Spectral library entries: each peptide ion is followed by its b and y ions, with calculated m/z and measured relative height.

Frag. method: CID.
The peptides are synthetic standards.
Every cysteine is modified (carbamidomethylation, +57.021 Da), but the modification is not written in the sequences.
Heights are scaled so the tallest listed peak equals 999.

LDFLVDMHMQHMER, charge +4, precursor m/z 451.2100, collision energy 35
175.12 9 y1
191.43 1 y4³⁺
218.10 2 y3²⁺
229.12 103 b2
234.11 6 y5³⁺
304.16 5 y2
323.48 3 y7³⁺
367.16 112 y8³⁺
376.19 32 b3
405.50 25 y9³⁺
416.18 10 y6²⁺
435.20 6 y3
438.52 225 y10³⁺
476.22 131 y11³⁺
484.71 12 y7²⁺
489.27 8 b4
500.23 2 b12³⁺
525.24 999 y12³⁺
543.24 2 b13³⁺
550.23 26 y8²⁺
563.58 301 y13³⁺
572.26 4 y4
588.34 6 b5
607.75 70 y9²⁺
615.79 2 b10²⁺
657.28 205 y10²⁺
684.32 3 b11²⁺
700.32 2 y5
703.37 13 b6
713.82 60 y11²⁺
749.84 1 b12²⁺
787.36 1 y12²⁺
814.36 1 b13²⁺
831.36 1 y6
834.41 1 b7
968.42 1 y7

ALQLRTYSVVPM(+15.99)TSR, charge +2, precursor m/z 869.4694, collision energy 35
262.15 22 y2
313.19 21 b3
363.20 24 y3
426.27 50 b4
446.73 23 y8²⁺
467.26 6 b8²⁺
516.80 65 b9²⁺
566.33 15 b10²⁺
582.37 137 b5
607.29 242 y5
656.84 50 y11²⁺
683.42 126 b6
688.37 37 b12²⁺
706.36 204 y6
713.38 96 y12²⁺
777.41 67 y13²⁺
782.41 14 b14²⁺
805.42 504 y7
833.95 105 y14²⁺
846.48 129 b7
892.46 120 y8
933.52 37 b8
1032.58 169 b9
1055.52 130 y9
1131.65 999 b10
1156.57 210 y10
1228.70 17 b11
1312.67 34 y11
1375.74 25 b12
1476.79 9 b13
1563.82 60 b14

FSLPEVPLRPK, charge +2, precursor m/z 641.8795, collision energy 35
235.11 22 b2
244.17 23 y2
305.71 8 y5²⁺
348.19 6 b3
355.24 14 y6²⁺
400.27 22 y3
419.76 7 y7²⁺
445.24 11 b4
468.29 999 y8²⁺
513.35 17 y4
524.83 309 y9²⁺
568.35 25 y10²⁺
568.83 15 b10²⁺
574.29 19 b5
610.40 821 y5
673.36 43 b6
709.47 192 y6
770.41 4 b7
838.51 72 y7
883.49 9 b8
935.57 644 y8
1039.59 60 b9
1048.65 16 y9
1135.68 5 y10
1136.65 4 b10

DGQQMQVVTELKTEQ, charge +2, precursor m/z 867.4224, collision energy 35
276.12 15 y2
301.11 27 b3
377.17 129 y3
429.17 65 b4
474.26 15 y8²⁺
505.26 665 y4
560.21 136 b5
618.35 440 y5
653.34 29 y11²⁺
679.34 56 b12²⁺
688.27 165 b6
717.37 53 y12²⁺
747.39 317 y6
781.40 49 y13²⁺
787.34 399 b7
794.39 418 b14²⁺
809.91 214 y14²⁺
848.44 999 y7
886.41 396 b8
947.50 637 y8
987.46 191 b9
1046.57 285 y9
1116.50 290 b10
1174.63 222 y10
1229.58 634 b11
1305.67 160 y11
1357.68 112 b12
1433.73 22 y12
1458.73 127 b13
1587.77 269 b14
1618.81 2 y14

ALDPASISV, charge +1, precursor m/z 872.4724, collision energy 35
300.16 7 b3
318.20 1 y3
397.21 6 b4
405.23 7 y4
468.25 38 b5
476.27 2 y5
555.28 146 b6
573.32 289 y6
668.36 999 b7
688.35 61 y7
755.39 268 b8
801.44 6 y8

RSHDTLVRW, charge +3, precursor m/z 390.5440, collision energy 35
181.10 6 y2²⁺
191.10 196 b3²⁺
205.10 106 y1
230.64 24 y3²⁺
244.14 89 b2
248.62 999 b4²⁺
287.18 54 y4²⁺
299.14 667 b5²⁺
337.70 77 y5²⁺
355.68 126 b6²⁺
361.20 116 y2
381.20 523 b3
395.22 5 y6²⁺
405.22 25 b7²⁺
460.27 820 y3
463.75 86 y7²⁺
483.27 238 b8²⁺
496.23 167 b4
507.26 16 y8²⁺
573.35 612 y4
597.27 101 b5
674.40 364 y5
710.36 41 b6
789.43 92 y6
809.43 2 b7